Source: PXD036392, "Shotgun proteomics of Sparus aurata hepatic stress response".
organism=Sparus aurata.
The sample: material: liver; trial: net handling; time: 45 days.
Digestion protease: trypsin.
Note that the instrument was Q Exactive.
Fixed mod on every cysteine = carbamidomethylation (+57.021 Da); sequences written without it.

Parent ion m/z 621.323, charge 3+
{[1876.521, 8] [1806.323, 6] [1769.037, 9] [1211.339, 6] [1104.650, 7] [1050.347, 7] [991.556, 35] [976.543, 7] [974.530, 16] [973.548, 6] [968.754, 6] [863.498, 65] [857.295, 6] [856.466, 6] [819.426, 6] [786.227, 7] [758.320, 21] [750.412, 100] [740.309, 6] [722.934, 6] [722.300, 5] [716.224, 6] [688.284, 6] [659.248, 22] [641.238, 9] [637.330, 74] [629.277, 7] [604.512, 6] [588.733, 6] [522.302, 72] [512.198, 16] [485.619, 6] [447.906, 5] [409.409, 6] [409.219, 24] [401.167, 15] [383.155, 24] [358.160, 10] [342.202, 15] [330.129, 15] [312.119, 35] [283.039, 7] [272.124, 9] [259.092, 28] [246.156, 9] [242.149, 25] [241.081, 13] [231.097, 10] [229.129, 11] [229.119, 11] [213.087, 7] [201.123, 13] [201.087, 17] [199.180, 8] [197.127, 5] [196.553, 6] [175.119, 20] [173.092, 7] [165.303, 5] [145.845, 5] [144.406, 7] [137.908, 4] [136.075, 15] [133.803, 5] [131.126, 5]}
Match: EEAAEEVLQILDLYAR, very strong
PTMs: none | Formula: C82H132N20O29 | Monoisotopic mass: 1860.9469 Da | Explained intensity: 80% | Source protein: Bifunctional glutamate/proline--tRNA ligase (EPRS1, A0A671YUF6) | Residues: 1343-1358 | Order taken from the database: none
Marked peaks:
- y1, 175.119
- y2, 246.156
- y3, 409.219
- y4, 522.302
- y5, 637.330
- y6, 750.412
- y7, 863.498
- y8, 991.556
- y9, 1104.650
- b2, 259.092
- b3, 330.129
- b4, 401.167
- b6, 659.248
- b7, 758.320
- y2-NH3, 229.129
- y8-H2O, 973.548
- y8-NH3, 974.530
- b2-H2O, 241.081
- b3-H2O, 312.119
- b4-H2O, 383.155
- b5-H2O, 512.198
- b6-H2O, 641.238
- b7-H2O, 740.309
- a2, 231.097
- int EA-CO, 173.092
- int EA, 201.087
- int EV-CO, 201.123
- int EV, 229.119
- int LQ, 242.149
- int EAA, 272.124
- int EVL, 342.202
- int EEV, 358.160
- immonium Y, 136.075